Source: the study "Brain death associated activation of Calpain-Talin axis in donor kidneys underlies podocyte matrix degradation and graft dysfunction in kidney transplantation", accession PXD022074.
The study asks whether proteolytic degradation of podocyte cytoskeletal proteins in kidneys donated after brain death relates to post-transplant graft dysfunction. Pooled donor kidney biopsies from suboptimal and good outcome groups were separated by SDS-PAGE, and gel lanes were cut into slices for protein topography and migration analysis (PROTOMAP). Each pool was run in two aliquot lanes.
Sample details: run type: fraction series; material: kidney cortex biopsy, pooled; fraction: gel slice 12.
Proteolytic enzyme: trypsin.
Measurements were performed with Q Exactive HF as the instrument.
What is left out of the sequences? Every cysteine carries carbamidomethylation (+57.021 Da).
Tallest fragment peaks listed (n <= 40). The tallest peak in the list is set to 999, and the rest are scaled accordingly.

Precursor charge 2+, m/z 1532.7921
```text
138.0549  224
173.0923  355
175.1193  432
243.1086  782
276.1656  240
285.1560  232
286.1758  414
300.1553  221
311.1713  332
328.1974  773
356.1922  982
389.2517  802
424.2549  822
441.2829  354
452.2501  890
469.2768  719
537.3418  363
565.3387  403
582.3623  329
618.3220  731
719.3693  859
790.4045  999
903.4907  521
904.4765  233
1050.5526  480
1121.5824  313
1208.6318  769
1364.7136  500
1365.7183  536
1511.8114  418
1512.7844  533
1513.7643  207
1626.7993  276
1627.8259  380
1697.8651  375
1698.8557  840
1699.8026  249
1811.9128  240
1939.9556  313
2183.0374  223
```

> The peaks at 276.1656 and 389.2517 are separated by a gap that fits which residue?
They sit 113.0861 apart, and that matches leucine or isoleucine (L/I) (residue mass 113.0841).

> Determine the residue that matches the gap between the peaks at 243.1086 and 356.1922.
The spacing comes out at 113.0836. That corresponds to leucine or isoleucine (L/I), residue mass 113.0841.

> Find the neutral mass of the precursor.
3063.570 Da, i.e. (m/z − 1.00728) × 2.

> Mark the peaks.
175.1193 -> y1; 276.1656 -> y2; 389.2517 -> y3; 618.3220 -> y6; 719.3693 -> y7; 790.4045 -> y8; 903.4907 -> y9; 1050.5526 -> y10; 1121.5824 -> y11; 1208.6318 -> y12; 1364.7136 -> y14; 1626.7993 -> y16; 1697.8651 -> y17; 243.1086 -> b3; 356.1922 -> b4; 469.2768 -> b5; 582.3623 -> b6; 452.2501 -> b5-NH3; 565.3387 -> b6-NH3; 328.1974 -> a4; 441.2829 -> a5; 173.0923 -> int. AT; 285.1560 -> int. GNI; 286.1758 -> int. LAT; 300.1553 -> int. LGE; 1365.7183 -> y14 M+1

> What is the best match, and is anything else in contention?
AGNILLGEDGSVQIADFGVSAFLATGGDITR (90%)

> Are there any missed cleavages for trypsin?
Count: 0.

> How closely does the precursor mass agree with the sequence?
A theoretical m/z of 1532.7829 puts the error at +6.0 ppm.

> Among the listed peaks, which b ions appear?
b3, b4, b5 and b6.